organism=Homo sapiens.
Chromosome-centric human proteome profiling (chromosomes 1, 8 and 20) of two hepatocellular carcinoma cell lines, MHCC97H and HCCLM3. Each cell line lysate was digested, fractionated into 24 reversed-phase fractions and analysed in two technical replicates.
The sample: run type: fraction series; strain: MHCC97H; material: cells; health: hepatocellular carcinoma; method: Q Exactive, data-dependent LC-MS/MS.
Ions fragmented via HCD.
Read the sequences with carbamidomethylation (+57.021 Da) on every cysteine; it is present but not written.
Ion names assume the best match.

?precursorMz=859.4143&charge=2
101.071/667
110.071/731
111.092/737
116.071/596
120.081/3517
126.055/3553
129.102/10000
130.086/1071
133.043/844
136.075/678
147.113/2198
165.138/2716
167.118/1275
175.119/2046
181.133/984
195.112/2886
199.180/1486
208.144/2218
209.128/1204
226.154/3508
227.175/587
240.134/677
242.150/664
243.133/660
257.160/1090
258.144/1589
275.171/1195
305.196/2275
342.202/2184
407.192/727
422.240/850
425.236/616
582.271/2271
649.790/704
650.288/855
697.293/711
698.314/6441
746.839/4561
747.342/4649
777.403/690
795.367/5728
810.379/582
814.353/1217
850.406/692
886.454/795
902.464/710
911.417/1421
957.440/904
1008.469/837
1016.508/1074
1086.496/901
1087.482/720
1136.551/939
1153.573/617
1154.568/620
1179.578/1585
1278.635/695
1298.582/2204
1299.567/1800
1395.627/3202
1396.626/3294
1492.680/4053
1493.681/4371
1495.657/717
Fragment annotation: 147.113 is y_1 +K, 275.171 is y_2 +Q, 422.240 is y_3 +F, 582.271 is y_4 +C, 697.293 is y_5 +D, 810.379 is y_6 +L, 957.440 is y_7 +F, 1086.496 is y_8 +E, 1298.582 is y_10 +PD, 649.790 is y_10²⁺, 1395.627 is y_11 +P, 698.314 is y_11²⁺, 1492.680 is y_12 +P, 746.839 is y_12²⁺, 795.367 is y_13²⁺ +P, 226.154 is b_2 +KP, 1136.551 is b_10, 129.102 is y_1-H2O, 130.086 is y_1-NH3, 257.160 is y_2-H2O, 258.144 is y_2-NH3, 208.144 is b_2-H2O, 209.128 is b_2-NH3, 305.196 is b_3-H2O, 850.406 is precursor-H2O²⁺, 167.118 is int PP-CO, 195.112 is int PP, 407.192 is int PPPD, 101.071 is imm(Q), 120.081 is imm(F), 133.043 is imm(C(cam)), 650.288 is y_10²⁺ isotope, 747.342 is y_12²⁺ isotope, 1396.626 is y_11 isotope, 1493.681 is y_12 isotope
What it could be:
  KPPPPDEFLDCFQK 99%
Mass error: -2.4 ppm; Matched intensity: 72%; Bond coverage: 12 of 13; Taxon: Homo sapiens; Measured neutral mass: 1716.814 Da